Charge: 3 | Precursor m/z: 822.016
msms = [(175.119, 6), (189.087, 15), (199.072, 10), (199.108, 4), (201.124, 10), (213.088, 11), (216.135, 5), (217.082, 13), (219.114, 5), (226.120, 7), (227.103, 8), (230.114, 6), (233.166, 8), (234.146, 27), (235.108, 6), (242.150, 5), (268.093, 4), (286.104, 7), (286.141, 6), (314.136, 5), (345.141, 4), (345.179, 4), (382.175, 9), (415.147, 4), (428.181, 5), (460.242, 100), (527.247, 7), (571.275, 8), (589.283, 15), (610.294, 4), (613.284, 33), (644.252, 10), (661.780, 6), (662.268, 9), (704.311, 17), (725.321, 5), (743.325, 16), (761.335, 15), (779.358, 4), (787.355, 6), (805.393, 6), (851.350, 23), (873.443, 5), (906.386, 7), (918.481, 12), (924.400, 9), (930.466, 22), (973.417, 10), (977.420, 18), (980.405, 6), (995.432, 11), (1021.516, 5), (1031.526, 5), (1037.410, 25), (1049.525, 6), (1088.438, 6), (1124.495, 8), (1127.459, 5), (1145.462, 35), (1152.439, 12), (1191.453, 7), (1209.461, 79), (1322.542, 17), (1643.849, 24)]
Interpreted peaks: 234.146: y2 +SK; 460.242: y4 +PE; 589.283: y5 +E; 704.311: y6 +D; 851.350: y7 +M(+15.99); 1037.410: y9 +GE; 1152.439: y10 +D; 1209.461: y11 +G; 1322.542: y12 +L; 661.780: y12²⁺; 1124.495: y20²⁺; 217.082: b2 +DT; 662.268: b6; 761.335: b7 +V; 924.400: b8 +Y; 995.432: b9 +A; 216.135: y2-H2O; 345.179: y3-H2O; 571.275: y5-H2O; 286.141: y5-H2O²⁺; 973.417: y9-CH4SO; 1088.438: y10-CH4SO; 1145.462: y11-CH4SO; 1191.453: y11-H2O; 199.072: b2-H2O; 286.104: b3-H2O; 415.147: b4-H2O; 644.252: b6-H2O; 743.325: b7-H2O; 906.386: b8-H2O; 977.420: b9-H2O; 189.087: a2; 199.108: int. EP-CO; 201.124: int. TV; 219.114: int. AF; 227.103: int. EP; 230.114: int. QT; 235.108: int. YA; 314.136: int. PES; 345.141: int. SEQ; 382.175: int. YAF
Possible peptides:
1. DTSEQTVYAFLGDGEM(+15.99)DEPESK 99%
PTMs: oxidation on M16
Chemical formula: C103H154N24O44S
Calculated monoisotopic mass: 2463.0271 Da
Share of listed intensity explained: 75%
Cleavages seen: 14 of 21
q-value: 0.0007
Measured neutral mass: 2463.026 Da

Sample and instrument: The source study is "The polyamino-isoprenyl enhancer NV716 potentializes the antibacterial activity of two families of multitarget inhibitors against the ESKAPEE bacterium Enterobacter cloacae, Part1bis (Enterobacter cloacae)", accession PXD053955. Source species: Enterobacter cloacae. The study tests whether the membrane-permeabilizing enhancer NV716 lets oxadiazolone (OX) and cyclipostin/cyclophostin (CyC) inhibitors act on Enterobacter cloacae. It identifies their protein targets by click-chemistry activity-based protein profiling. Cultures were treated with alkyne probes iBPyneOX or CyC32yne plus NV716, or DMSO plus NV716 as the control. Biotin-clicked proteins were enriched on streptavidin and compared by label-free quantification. The sample: strain: ATCC 23355; material: cell lysate; extract: streptavidin enrichment of click-labelled proteins. Enzyme used for proteolysis: trypsin. Instrument = Q Exactive Plus. Multiply charged fragments may be listed at their singly charged m/z, since the data were charge-deconvoluted.